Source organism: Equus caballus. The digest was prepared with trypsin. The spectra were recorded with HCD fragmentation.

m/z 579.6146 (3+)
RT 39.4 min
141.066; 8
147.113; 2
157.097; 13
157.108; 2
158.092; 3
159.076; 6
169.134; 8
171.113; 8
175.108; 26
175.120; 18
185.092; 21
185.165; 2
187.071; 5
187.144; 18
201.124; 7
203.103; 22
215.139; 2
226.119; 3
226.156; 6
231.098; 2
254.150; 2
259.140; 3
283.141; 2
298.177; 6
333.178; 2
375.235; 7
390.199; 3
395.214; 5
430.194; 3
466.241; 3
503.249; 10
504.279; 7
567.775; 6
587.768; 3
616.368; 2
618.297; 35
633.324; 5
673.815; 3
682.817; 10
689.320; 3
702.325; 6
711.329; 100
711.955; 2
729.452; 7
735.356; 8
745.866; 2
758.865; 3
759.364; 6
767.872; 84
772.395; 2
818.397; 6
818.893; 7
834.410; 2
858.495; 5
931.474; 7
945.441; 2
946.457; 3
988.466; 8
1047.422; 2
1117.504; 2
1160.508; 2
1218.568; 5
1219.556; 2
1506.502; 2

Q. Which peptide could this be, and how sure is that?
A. TTLGETESEREEVTR
Assignment confidence: secure

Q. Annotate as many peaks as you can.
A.
- 711.329: y12^2
- 767.872: y13^2
- 618.297: y10^2
- 175.108: a2
- 203.103: b2
- 185.092: b2-H2O
- 187.144: internal TL-CO
- 175.120: y1
- 503.249: y8^2
- 682.817: y11^2
- 988.466: y8-NH3
- 171.113: internal LG
- 201.124: internal VT
- 504.279: y4
- 818.893: y14^2 13C
- 375.235: y3
- 567.775: y9^2
- 159.076: internal GE-CO
- 702.325: y12-H2O^2
- 759.364: y13-NH3^2
- 298.177: b3-H2O
- 818.397: y14^2
- 395.214: y6^2
- 187.071: internal GE
- 633.324: y5
- 1218.568: y10-NH3
- 758.865: y13-H2O^2
- 158.092: y1-NH3
- 673.815: y11-H2O^2
- 259.140: y2-NH3
- 1117.504: y9-NH3
- 231.098: internal ET
- 215.139: internal TL
- 772.395: y6-NH3
- 157.108: y1-H2O

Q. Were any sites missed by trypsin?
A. 1 found, after R10.

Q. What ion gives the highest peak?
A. The peak at m/z 711.329 is assigned to y12^2, which represents the last 12 residues (GETESEREEVTR), charge 2+.

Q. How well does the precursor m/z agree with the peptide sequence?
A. From the calculated m/z, 579.6148, an error of -0.3 ppm follows.

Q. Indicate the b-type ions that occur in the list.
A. b2.